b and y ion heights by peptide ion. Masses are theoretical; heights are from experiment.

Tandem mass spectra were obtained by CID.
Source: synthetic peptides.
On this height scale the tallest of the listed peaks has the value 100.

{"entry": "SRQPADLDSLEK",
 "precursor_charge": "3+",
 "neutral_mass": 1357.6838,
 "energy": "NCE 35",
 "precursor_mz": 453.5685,
 "mz": [147.113, 186.603, 235.130, 244.140, 270.648, 276.155, 296.153, 328.162, 352.695, 372.199, 384.704, 389.239, 410.208, 442.217, 476.271, 485.733, 494.253, 540.289, 542.275, 558.283, 591.298, 606.796, 655.316, 704.383, 819.409],
 "intensity": [3, 2, 30, 5, 100, 3, 2, 55, 25, 52, 74, 4, 24, 25, 22, 5, 10, 17, 5, 5, 64, 11, 18, 31, 99],
 "annotation": ["y1", "b3²⁺", "b4²⁺", "b2", "b5²⁺", "y2", "y5²⁺", "b6²⁺", "y6²⁺", "b3", "b7²⁺", "y3", "y7²⁺", "b8²⁺", "y4", "b9²⁺", "y9²⁺", "b5", "b10²⁺", "y10²⁺", "y5", "b11²⁺", "b6", "y6", "y7"]}

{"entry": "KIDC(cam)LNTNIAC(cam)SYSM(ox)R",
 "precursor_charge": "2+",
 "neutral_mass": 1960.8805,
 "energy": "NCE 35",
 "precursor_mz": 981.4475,
 "mz": [322.154, 357.213, 409.186, 502.220, 536.776, 572.250, 630.328, 659.282, 695.826, 744.371, 777.358, 803.345, 819.312, 820.874, 845.419, 860.858, 890.349, 894.392, 917.400, 959.461, 1003.434, 1072.546, 1117.476, 1143.583, 1218.524, 1303.613, 1332.567, 1390.645, 1445.651, 1553.709, 1605.682, 1640.741, 1720.709, 1787.776, 1833.793],
 "intensity": [2, 17, 9, 2, 1, 6, 15, 19, 2, 11, 4, 3, 39, 3, 12, 2, 100, 3, 17, 27, 14, 40, 26, 24, 29, 16, 44, 12, 13, 14, 44, 3, 16, 5, 2],
 "annotation": ["y2", "b3", "y3", "y8²⁺", "b9²⁺", "y4", "b5", "y5", "b12²⁺", "b6", "b13²⁺", "y13²⁺", "y6", "b14²⁺", "b7", "y14²⁺", "y7", "b15²⁺", "y15²⁺", "b8", "y8", "b9", "y9", "b10", "y10", "b11", "y11", "b12", "y12", "b13", "y13", "b14", "y14", "b15", "y15"]}

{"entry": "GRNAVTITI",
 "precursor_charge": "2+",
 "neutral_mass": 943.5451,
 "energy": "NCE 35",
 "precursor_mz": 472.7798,
 "mz": [233.150, 328.173, 346.234, 356.709, 399.210, 407.233, 444.269, 447.281, 498.278, 546.350, 599.326, 712.410, 813.458],
 "intensity": [62, 1, 8, 6, 19, 100, 2, 23, 35, 2, 16, 95, 27],
 "annotation": ["y2", "b3", "y3", "b7²⁺", "b4", "b8²⁺", "y8²⁺", "y4", "b5", "y5", "b6", "b7", "b8"]}

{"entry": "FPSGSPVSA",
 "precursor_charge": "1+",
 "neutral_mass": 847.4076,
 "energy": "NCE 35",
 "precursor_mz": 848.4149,
 "mz": [332.160, 373.208, 389.182, 460.240, 476.214, 517.262, 573.267, 604.294, 672.335, 701.346, 759.367],
 "intensity": [6, 61, 5, 15, 65, 10, 10, 9, 100, 39, 64],
 "annotation": ["b3", "y4", "b4", "y5", "b5", "y6", "b6", "y7", "b7", "y8", "b8"]}

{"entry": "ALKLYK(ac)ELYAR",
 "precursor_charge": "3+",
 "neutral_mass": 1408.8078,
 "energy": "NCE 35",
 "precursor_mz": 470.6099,
 "mz": [157.115, 175.119, 185.128, 205.113, 246.156, 261.655, 313.223, 326.177, 380.242, 409.219, 411.229, 426.307, 444.763, 492.761, 501.305, 522.303, 549.303, 582.837, 589.371, 613.351, 618.355, 651.346, 669.893, 759.476, 888.519, 1001.603],
 "intensity": [8, 3, 10, 1, 16, 7, 4, 1, 41, 100, 19, 5, 52, 8, 46, 38, 8, 11, 11, 94, 2, 46, 6, 5, 22, 3],
 "annotation": ["b3²⁺", "y1", "b2", "y3²⁺", "y2", "y4²⁺", "b3", "y5²⁺", "b6²⁺", "y3", "y6²⁺", "b4", "b7²⁺", "y7²⁺", "b8²⁺", "y4", "y8²⁺", "b9²⁺", "b5", "y9²⁺", "b10²⁺", "y5", "y10²⁺", "b6", "b7", "b8"]}

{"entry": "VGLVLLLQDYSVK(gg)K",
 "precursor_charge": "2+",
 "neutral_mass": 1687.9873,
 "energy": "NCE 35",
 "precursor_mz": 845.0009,
 "mz": [270.181, 369.250, 389.251, 482.334, 488.319, 547.796, 575.351, 595.418, 604.338, 660.880, 708.502, 710.414, 738.414, 766.956, 771.948, 795.467, 836.560, 853.441, 951.587, 981.500, 1094.584, 1114.651, 1201.683, 1207.668, 1300.751, 1320.752, 1419.821, 1542.889],
 "intensity": [11, 9, 27, 20, 12, 2, 32, 33, 2, 8, 26, 14, 45, 5, 1, 3, 6, 27, 15, 78, 100, 13, 3, 56, 3, 32, 3, 11],
 "annotation": ["b3", "b4", "y2", "b5", "y3", "y8²⁺", "y4", "b6", "y9²⁺", "y10²⁺", "b7", "y11²⁺", "y5", "y12²⁺", "b13²⁺", "y13²⁺", "b8", "y6", "b9", "y7", "y8", "b10", "b11", "y9", "b12", "y10", "y11", "b13"]}

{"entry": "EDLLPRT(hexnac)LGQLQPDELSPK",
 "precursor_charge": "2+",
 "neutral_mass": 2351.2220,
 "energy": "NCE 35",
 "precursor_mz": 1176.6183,
 "mz": [444.282, 573.324, 724.399, 785.404, 913.463, 941.499, 954.981, 1011.523, 1026.547, 1028.526, 1055.039, 1103.566, 1141.610, 1154.605, 1211.627, 1324.711, 1326.690, 1439.774, 1567.833, 1779.912, 1908.955],
 "intensity": [4, 12, 1, 19, 2, 11, 10, 3, 2, 2, 100, 3, 2, 1, 3, 3, 2, 4, 11, 4, 3],
 "annotation": ["y4", "y5", "b6", "y7", "y8", "y15²⁺", "b15²⁺", "b16²⁺", "y9", "b7", "b17²⁺", "b18²⁺", "b8", "y10", "y11", "y12", "b10", "b11", "b12", "b14", "b15"]}

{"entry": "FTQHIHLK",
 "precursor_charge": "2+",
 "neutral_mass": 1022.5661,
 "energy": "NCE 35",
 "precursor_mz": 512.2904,
 "mz": [147.113, 249.123, 260.197, 324.203, 377.182, 382.696, 388.232, 397.256, 439.238, 627.325, 647.399, 764.384, 775.457, 876.505, 877.468],
 "intensity": [7, 20, 36, 2, 10, 10, 31, 71, 91, 62, 100, 65, 64, 10, 89],
 "annotation": ["y1", "b2", "y2", "y5²⁺", "b3", "b6²⁺", "y6²⁺", "y3", "b7²⁺", "b5", "y5", "b6", "y6", "y7", "b7"]}

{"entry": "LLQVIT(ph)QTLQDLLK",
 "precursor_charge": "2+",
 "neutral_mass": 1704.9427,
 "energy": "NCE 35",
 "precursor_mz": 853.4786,
 "mz": [260.197, 355.234, 373.281, 454.302, 479.782, 488.308, 567.386, 570.289, 616.366, 626.831, 676.365, 729.451, 740.395, 748.400, 796.937, 830.498, 876.459, 958.557, 977.507, 1090.591, 1139.571, 1218.649, 1252.655, 1333.676, 1351.723, 1446.760, 1559.844],
 "intensity": [12, 24, 18, 28, 6, 81, 33, 2, 62, 8, 2, 52, 53, 7, 14, 100, 12, 17, 16, 17, 45, 32, 30, 25, 21, 18, 17],
 "annotation": ["y2", "b3", "y3", "b4", "y8²⁺", "y4", "b5", "y9²⁺", "y5", "y10²⁺", "y11²⁺", "y6", "y12²⁺", "b6", "y13²⁺", "y7", "b7", "y8", "b8", "b9", "y9", "b10", "y10", "b11", "y11", "b12", "b13"]}

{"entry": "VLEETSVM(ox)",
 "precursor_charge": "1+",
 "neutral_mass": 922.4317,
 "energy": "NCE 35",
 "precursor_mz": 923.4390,
 "mz": [342.202, 352.154, 453.201, 471.245, 572.293, 582.244, 659.325, 711.287, 758.393],
 "intensity": [16, 8, 30, 11, 32, 14, 46, 22, 100],
 "annotation": ["b3", "y3", "y4", "b4", "b5", "y5", "b6", "y6", "b7"]}

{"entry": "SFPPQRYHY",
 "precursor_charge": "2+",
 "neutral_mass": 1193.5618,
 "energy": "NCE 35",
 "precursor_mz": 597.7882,
 "mz": [235.108, 432.212, 480.738, 507.251, 554.272, 863.416, 876.436, 960.469],
 "intensity": [1, 3, 100, 26, 1, 5, 2, 6],
 "annotation": ["b2", "y6²⁺", "y7²⁺", "b8²⁺", "y8²⁺", "y6", "b7", "y7"]}